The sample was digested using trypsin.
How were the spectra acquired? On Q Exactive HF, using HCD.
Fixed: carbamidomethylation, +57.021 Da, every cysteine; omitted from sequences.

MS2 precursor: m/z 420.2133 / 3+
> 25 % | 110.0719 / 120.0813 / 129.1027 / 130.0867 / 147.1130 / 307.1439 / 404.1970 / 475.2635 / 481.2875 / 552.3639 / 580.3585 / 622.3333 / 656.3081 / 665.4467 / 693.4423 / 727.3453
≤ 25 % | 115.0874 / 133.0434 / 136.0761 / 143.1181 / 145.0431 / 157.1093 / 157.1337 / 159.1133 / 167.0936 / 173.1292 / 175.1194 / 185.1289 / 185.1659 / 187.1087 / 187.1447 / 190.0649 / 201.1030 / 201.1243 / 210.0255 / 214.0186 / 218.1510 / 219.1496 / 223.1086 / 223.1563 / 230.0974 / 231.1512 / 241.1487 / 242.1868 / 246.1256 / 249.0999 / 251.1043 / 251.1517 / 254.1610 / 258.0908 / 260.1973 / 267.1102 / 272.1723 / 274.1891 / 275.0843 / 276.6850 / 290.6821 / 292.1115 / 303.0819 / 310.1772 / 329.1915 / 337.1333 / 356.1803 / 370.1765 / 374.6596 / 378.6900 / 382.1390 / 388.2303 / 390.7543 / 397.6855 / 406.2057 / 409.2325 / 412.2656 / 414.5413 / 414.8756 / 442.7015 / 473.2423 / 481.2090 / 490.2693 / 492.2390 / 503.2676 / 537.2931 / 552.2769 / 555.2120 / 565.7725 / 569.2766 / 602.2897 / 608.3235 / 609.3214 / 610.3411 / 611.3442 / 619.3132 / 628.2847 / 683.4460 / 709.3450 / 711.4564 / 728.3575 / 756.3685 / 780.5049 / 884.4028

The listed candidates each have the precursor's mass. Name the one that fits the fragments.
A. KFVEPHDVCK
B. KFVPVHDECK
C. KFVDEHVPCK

C
Looking at matched b and y ions, we get 7 for A, 6 for B and 12 for C.

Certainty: confident, 99%
Peak annotations:
ion	m/z
y1	147.1130
y2	307.1439
y3	404.1970
y4	503.2676
y7	884.4028
y7^2+	442.7015
y8^2+	492.2390
y9^2+	565.7725
b4	490.2693
b5	619.3132
b6	756.3685
b6^2+	378.6900
y1-18	129.1027
y1-17	130.0867
b4-17	473.2423
b5-17	602.2897
b6-17^2+	370.1765
precursor-17^3+	414.5413
int(DEH)	382.1390
int(VDEH)	481.2090
imm(H)	110.0719
imm(F)	120.0813
imm(C(cam))	133.0434
precursor-17^3+ M+1	414.8756